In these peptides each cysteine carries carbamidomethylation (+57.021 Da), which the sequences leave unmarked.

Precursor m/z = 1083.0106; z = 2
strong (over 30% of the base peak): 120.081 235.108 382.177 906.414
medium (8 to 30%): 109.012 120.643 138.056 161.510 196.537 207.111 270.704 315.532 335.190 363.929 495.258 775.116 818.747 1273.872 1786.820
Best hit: AYFILDEFLM(+15.99)GGDVQDTSK
Estimated confidence: 90%
Mods: oxidation on M10; Mass error: +1.5 ppm; Share of listed intensity explained: 68%; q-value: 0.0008; Source protein: AP-1 complex subunit sigma-1A (AP1S1, P61966); Location: 110-128; Measured neutral mass: 2164.007 Da
Assigned peaks: b3 = 382.177, b2 = 235.108, imm(F) = 120.081, y9 = 906.414, b4 = 495.258, y3 = 335.190, a2 = 207.111

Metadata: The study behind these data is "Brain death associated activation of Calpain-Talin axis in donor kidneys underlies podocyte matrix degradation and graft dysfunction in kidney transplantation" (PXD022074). organism=Homo sapiens. The peptides result from digestion with trypsin. The mass spectrometer was Q Exactive HF.